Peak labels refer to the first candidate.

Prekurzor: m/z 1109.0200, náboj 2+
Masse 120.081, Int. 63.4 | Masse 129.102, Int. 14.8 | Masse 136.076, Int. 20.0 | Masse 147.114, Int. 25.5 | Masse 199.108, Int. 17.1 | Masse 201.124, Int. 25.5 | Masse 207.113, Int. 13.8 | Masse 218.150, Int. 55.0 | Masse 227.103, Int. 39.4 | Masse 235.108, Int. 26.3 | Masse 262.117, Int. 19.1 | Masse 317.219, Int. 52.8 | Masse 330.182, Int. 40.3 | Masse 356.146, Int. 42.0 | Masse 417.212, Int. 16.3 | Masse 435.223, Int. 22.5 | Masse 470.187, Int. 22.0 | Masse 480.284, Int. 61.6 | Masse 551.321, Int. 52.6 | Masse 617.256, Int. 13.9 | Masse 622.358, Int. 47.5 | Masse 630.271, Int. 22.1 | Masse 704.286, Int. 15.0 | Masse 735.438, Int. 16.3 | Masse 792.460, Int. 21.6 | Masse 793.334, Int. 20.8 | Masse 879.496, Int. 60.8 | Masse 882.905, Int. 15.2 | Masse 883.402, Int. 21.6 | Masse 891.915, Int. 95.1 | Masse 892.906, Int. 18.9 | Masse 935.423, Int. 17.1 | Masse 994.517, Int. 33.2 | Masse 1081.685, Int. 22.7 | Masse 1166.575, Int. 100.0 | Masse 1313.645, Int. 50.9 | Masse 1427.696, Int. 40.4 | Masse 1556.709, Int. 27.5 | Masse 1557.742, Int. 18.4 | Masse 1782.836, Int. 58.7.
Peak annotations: {"147.11": "y1+", "218.15": "y2+", "317.22": "y3+", "480.28": "y4+", "551.32": "y5+", "622.36": "y6+", "735.44": "y7+", "792.46": "y8+", "879.50": "y9+", "994.52": "y10+", "1166.58": "y12+", "1313.65": "y13+", "1427.70": "y14+", "1556.71": "y15+", "1782.84": "y17+", "891.92": "y17++", "935.42": "y18++", "201.12": "b2+", "435.22": "b4+", "129.10": "y1-H2O+", "882.91": "y17-H2O++", "883.40": "y17-NH3++", "330.18": "b3-H2O+", "417.21": "b4-H2O+", "199.11": "internal PE-CO", "207.11": "internal SF-CO", "227.10": "internal PE", "235.11": "internal SF", "262.12": "internal NF", "356.15": "internal PEE", "470.19": "internal PEEN", "617.26": "internal PEENF", "120.08": "immonium F", "136.08": "immonium Y"}
Peptide: LSFSPEENFGDDSGLAAYVAK
ID confidence: confident, 99%
Modifications: none | Molecular formula: C99H145N23O35 | Matched intensity: 91% | Backbone bonds with an ion: 17 of 20 | Protein: 2-Hydroxyacid oxidase 1 (HAO1, Q9UJM8) | Species: Homo sapiens

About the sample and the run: Species of origin: Homo sapiens. Note that fragmentation was by HCD.